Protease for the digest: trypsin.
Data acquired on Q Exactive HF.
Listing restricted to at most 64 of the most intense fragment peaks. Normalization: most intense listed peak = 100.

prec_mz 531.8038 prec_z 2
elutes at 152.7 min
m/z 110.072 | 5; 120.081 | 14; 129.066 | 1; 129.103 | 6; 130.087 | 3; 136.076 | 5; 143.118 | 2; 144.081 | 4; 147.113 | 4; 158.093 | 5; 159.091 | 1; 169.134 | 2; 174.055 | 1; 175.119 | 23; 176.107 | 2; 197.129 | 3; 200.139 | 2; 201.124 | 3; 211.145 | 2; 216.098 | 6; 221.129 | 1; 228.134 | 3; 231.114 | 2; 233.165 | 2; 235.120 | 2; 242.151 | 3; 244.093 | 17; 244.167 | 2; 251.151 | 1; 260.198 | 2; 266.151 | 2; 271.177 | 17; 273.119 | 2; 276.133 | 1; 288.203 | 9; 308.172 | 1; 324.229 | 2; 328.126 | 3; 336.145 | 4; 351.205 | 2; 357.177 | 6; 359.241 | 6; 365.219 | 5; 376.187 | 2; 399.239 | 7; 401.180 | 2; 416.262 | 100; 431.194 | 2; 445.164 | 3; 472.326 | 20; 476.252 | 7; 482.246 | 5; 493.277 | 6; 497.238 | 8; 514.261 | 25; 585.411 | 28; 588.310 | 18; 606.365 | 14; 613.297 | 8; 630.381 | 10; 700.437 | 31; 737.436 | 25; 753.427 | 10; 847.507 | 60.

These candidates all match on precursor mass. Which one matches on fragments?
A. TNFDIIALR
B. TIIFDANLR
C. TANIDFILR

Option A.

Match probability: 0.99
Matched peaks:
  175.119 y1
  288.203 y2
  359.241 y3
  472.326 y4
  585.411 y5
  700.437 y6
  847.507 y7
  216.098 b2
  158.093 y1-NH3
  271.177 y2-NH3
  376.187 int(FDI)
  120.081 immonium F